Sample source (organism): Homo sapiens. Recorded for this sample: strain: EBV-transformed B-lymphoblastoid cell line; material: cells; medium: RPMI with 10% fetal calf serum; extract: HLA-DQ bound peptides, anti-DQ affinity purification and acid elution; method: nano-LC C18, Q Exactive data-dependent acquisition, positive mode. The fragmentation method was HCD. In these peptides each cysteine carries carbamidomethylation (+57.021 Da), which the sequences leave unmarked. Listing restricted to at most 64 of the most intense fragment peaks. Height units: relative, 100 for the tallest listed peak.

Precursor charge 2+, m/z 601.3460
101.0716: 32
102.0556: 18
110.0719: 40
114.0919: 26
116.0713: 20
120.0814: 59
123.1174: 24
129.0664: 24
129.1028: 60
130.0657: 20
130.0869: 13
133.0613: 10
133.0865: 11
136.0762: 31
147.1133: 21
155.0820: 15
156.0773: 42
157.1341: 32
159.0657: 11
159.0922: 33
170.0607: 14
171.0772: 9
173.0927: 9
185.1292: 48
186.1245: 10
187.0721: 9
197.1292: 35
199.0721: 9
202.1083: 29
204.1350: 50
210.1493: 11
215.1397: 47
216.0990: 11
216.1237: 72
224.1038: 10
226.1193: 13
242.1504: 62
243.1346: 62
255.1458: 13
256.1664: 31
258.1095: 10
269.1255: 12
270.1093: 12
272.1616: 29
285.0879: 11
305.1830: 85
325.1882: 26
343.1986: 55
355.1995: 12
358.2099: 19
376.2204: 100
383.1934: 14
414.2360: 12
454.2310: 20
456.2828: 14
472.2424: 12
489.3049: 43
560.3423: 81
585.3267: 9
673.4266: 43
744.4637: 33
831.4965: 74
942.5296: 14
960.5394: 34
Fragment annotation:
m/z 147.11: y1 +K
m/z 204.14: y2 +G
m/z 305.18: y3 +T
m/z 376.22: y4 +A
m/z 489.30: y5 +I
m/z 560.34: y6 +A
m/z 673.43: y7 +I
m/z 744.46: y8 +A
m/z 831.50: y9 +S
m/z 960.54: y10 +E
m/z 129.07: b2 +GA
m/z 242.15: b3 +L
m/z 129.10: y1-H2O
m/z 130.09: y1-NH3
m/z 186.12: y2-H2O
m/z 358.21: y4-H2O
m/z 272.16: y6-NH3++
m/z 942.53: y10-H2O
m/z 101.07: a2
m/z 155.08: int. AT-H2O
m/z 157.13: int. AL-CO
m/z 173.09: int. AT
m/z 185.13: int. AL
m/z 215.14: int. LE-CO
m/z 243.13: int. LE
m/z 256.17: int. AIA
m/z 343.20: int. SAIA
m/z 102.06: immonium E
Peptide call: GALESAIAIATGK [near certain]
Calculated mass: 1200.6714 Da
Mass error: +5.0 ppm
Precursor neutral mass: 1200.677 Da
Stretches of unproven order: G1-A2